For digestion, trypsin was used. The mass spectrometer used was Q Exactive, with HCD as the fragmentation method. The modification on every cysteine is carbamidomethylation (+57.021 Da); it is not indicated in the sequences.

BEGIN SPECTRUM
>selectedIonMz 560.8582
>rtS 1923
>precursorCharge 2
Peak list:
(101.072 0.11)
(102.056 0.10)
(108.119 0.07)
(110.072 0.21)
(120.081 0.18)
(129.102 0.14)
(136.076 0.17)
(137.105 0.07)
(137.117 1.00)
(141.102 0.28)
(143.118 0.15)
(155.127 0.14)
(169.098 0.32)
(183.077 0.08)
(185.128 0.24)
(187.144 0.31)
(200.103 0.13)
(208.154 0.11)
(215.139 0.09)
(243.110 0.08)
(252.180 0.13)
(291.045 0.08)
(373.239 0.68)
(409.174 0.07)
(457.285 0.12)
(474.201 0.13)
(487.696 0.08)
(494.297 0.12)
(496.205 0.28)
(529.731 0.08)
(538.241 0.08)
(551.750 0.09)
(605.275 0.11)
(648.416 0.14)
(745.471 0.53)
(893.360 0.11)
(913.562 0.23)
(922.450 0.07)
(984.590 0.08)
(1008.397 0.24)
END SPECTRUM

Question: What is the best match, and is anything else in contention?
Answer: {"K(+8.01)APAPPVLSPK(+8.01)": "secure"}

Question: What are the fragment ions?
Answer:
  137.117 y1-H2O+
  155.127 y1+
  208.154 b2+
  252.180 y2+
  373.239 y7++
  457.285 y9++
  494.297 internal-PPVLS
  648.416 y6+
  745.471 y7+
  913.562 y9+
  984.590 y10+

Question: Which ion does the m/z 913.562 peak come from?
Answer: The peak at m/z 913.562 belongs to y9+, i.e. the last 9 residues (PAPPVLSPK), charge 1+.

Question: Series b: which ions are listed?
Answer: b2.

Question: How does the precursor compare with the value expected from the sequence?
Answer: Taking 560.8566 as the calculated m/z, the error equals +2.8 ppm.

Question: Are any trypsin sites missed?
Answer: None present.